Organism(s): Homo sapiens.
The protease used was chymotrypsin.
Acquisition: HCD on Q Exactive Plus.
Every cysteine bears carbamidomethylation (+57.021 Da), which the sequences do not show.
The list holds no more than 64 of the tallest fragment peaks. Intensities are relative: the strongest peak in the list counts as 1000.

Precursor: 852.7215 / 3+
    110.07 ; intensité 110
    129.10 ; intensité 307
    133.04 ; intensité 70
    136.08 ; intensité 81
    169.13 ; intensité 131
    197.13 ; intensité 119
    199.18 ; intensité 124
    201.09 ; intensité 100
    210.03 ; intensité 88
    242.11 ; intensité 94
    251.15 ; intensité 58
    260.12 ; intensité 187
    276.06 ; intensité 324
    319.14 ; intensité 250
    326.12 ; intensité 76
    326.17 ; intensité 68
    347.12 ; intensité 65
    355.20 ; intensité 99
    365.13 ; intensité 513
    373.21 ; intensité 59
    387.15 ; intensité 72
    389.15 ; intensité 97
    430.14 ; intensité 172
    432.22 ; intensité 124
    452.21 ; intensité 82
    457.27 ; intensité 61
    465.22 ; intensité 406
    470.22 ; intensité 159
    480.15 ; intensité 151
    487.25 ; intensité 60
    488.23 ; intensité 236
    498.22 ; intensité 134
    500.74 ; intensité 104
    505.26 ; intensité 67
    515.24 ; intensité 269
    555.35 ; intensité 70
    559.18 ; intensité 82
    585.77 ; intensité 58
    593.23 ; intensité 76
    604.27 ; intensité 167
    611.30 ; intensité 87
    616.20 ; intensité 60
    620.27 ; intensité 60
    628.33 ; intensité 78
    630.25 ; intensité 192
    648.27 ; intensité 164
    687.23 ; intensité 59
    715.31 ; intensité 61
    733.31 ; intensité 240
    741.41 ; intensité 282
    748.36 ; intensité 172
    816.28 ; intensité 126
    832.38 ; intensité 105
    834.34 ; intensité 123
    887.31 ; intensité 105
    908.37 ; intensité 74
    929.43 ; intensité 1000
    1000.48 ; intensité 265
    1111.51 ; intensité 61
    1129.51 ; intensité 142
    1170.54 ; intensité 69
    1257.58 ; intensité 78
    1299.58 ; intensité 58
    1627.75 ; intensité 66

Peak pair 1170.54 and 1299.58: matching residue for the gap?
Taking the difference yields 129.04, in agreement with glutamate (E), residue mass 129.04.

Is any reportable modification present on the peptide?
No, none to report.

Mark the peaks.
929.43 is y8, 465.22 is y8²⁺, 741.41 is b7, 1000.48 is y9, 319.14 is y2, 733.31 is y6, 430.14 is int(PCGD), 604.27 is y5, 1129.51 is y10, 498.22 is int(PVEGD), 169.13 is b3-H2O²⁺, 432.22 is y3, 199.18 is a2, 197.13 is int(PV), 110.07 is immonium H, 832.38 is y7, 500.74 is y9²⁺, 201.09 is int(AE), 611.30 is int(PVEGDI), 559.18 is int(PCGDE), 136.08 is immonium Y, 1257.58 is y12, 908.37 is y17²⁺, 387.15 is int(AEGE), 133.04 is immonium C(cam), 555.35 is b5, 1170.54 is b11, 326.17 is int(PVE), 1111.51 is y10-H2O, 715.31 is y6-H2O, 616.20 is int(PCGDEG), 585.77 is b11²⁺, 1299.58 is b12, 251.15 is int(IH)

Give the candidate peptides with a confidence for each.
ILKAEGEPCGDEGAEAPVEGDIHY (prob. 99%)